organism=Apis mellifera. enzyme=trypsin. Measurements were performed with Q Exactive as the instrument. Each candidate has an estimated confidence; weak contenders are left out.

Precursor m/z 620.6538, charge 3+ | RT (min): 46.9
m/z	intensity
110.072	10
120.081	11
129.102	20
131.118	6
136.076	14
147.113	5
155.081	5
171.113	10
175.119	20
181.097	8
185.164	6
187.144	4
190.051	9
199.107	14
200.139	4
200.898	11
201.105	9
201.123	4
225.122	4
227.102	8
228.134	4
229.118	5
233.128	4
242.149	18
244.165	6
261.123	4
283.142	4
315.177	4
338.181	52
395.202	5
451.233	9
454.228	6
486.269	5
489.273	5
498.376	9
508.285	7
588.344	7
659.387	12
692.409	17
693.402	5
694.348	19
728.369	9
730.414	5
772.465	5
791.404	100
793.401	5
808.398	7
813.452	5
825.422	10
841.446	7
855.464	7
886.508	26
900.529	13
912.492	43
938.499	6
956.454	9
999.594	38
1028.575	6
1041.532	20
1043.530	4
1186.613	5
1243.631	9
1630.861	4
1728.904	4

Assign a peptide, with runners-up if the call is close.
MPPYKGPNAIPGALDYR
Conf.: 99%

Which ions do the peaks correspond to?
| m/z | ion |
|---|---|
| 791.404 | y7 |
| 338.181 | y2 |
| 175.119 | y1 |
| 694.348 | y6 |
| 242.149 | GAL internal |
| 136.076 | immonium Y |
| 201.105 | a2 |
| 956.454 | b9 |
| 1243.631 | y12 |
| 454.228 | PGALD internal |
| 1186.613 | y11 |
| 486.269 | PPYK internal |
| 1728.904 | y16 |

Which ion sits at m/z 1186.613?
m/z 1186.613 corresponds to y11, i.e. the last 11 residues (PNAIPGALDYR), charge 1+.

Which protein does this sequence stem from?
Alpha-actinin, sarcomeric (LOC725782, A0A7M7MQ39), residues 893 to 909.

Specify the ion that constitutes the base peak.
For m/z 791.404, the assignment is y7: the last 7 residues (PGALDYR), charge 1+.

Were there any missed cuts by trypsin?
Uncut after K5; total 1.